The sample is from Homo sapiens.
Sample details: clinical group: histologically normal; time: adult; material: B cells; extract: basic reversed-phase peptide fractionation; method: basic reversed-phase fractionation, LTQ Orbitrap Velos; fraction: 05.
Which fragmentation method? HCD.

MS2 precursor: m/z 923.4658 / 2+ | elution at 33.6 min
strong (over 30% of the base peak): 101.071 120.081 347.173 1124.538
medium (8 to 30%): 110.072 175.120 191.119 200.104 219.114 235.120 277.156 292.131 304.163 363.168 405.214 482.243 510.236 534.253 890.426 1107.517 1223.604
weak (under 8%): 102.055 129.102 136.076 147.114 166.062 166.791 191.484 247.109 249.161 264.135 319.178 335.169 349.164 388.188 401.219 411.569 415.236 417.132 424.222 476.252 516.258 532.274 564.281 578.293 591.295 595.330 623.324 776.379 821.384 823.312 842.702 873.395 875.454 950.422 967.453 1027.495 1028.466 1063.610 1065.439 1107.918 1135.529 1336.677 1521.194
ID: FAQYLVPHNLETEER
Match probability: 99%
Competing matches: -
Modified residues: none
Formula: C83H124N22O26
Calculated monoisotopic mass: 1844.9057 Da
Explained intensity: 83%
Bond coverage: 10 of 14
Taxon: Homo sapiens
Observed mass: 1844.917 Da
Residues whose order the peaks leave open: F1-A2, P7-H8, L10-E11, T12-E13
Labelled peaks: 175.120 y1+, 304.163 y2+, 534.253 y4+, 776.379 y6+, 890.426 y7+, 1124.538 y9+, 1223.604 y10+, 219.114 b2+, 347.173 b3+, 510.236 b4+, 623.324 b5+, 873.395 y7-NH3+, 1107.517 y9-NH3+, 191.119 a2+, 319.178 a3+, 482.243 a4+, 595.330 a5+, 200.104 internal AQ, 235.120 internal PH, 249.161 internal YL-CO, 264.135 internal QY-CO, 277.156 internal YL, 292.131 internal QY, 349.164 internal PHN, 363.168 internal AQY, 405.214 internal QYL, 476.252 internal AQYL, 591.295 internal PHNLE, 101.071 immonium Q, 102.055 immonium E, 110.072 immonium H, 120.081 immonium F, 136.076 immonium Y